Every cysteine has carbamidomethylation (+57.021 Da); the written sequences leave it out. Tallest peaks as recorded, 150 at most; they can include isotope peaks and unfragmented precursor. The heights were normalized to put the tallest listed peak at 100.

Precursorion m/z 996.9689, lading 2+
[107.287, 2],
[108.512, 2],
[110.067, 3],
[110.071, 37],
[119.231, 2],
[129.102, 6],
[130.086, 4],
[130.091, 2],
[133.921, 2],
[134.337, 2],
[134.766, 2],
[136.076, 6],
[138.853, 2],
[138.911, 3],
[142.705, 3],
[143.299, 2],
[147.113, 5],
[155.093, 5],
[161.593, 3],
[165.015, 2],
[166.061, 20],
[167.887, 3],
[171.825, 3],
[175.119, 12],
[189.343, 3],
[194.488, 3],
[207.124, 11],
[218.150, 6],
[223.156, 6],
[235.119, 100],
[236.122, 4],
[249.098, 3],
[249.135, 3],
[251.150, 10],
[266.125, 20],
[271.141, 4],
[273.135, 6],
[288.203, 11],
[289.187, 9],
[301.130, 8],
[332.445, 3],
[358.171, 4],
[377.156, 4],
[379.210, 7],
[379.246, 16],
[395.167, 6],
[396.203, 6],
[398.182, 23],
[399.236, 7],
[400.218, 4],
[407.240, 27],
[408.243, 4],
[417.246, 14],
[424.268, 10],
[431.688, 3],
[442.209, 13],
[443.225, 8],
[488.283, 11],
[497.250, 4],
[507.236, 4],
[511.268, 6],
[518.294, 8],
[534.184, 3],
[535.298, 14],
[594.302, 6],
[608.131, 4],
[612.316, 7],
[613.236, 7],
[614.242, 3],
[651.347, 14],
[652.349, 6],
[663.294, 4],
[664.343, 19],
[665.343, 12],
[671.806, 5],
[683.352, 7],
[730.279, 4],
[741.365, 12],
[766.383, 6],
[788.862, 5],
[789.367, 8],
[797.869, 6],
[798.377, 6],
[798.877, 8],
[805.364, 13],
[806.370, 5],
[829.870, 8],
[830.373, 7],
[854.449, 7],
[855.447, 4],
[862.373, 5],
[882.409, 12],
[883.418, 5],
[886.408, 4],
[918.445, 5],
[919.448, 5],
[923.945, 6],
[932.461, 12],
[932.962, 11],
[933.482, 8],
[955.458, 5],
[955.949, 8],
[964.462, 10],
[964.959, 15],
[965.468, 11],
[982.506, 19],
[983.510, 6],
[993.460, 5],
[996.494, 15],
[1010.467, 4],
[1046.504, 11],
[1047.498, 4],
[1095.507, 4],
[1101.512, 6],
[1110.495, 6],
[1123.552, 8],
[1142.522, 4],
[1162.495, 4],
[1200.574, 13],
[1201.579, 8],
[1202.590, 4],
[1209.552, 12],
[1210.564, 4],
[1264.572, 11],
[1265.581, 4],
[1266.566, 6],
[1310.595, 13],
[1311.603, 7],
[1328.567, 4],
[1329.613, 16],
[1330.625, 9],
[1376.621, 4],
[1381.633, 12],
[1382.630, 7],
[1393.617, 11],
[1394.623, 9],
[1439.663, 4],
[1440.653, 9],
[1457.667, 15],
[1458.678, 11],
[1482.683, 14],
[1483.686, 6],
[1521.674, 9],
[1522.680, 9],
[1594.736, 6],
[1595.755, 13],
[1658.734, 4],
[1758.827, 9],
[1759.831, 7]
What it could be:
1) PHYLTATGGNNTDYAQAAK: 0.99
Precursor mass error: -5.3 ppm | Taxon: Prevotella intermedia | Observed mass: 1991.923 Da | Residues the ladder does not order: P1-H2, N10-D13
Identified fragments: 147.113 = y1, 218.150 = y2, 289.187 = y3, 417.246 = y4, 488.283 = y5, 651.347 = y6, 1095.507 = y10, 1209.552 = y12, 1310.595 = y13, 1381.633 = y14, 1482.683 = y15, 1595.755 = y16, 1758.827 = y17, 235.119 = b2, 398.182 = b3, 511.268 = b4, 612.316 = b5, 683.352 = b6, 671.806 = b13 2+, 788.862 = b15 2+, 129.102 = y1-H2O, 130.086 = y1-NH3, 399.236 = y4-H2O, 400.218 = y4-NH3, 594.302 = b5-H2O, 663.294 = b13-NH3 2+, 207.124 = a2, 271.141 = internal-AQA, 110.071 = imm(H), 136.076 = imm(Y), 236.122 = b2 M+1, 652.349 = y6 M+1, 789.367 = b15 2+ M+1, 1210.564 = y12 M+1, 1311.603 = y13 M+1, 1382.630 = y14 M+1, 1483.686 = y15 M+1, 1759.831 = y17 M+1

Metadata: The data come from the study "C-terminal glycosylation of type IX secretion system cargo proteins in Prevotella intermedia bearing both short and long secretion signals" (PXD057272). The material is from Prevotella intermedia ATCC 25611 = DSM 20706. Proteolysis: trypsin. Measurements were performed with Orbitrap Fusion Lumos as the instrument.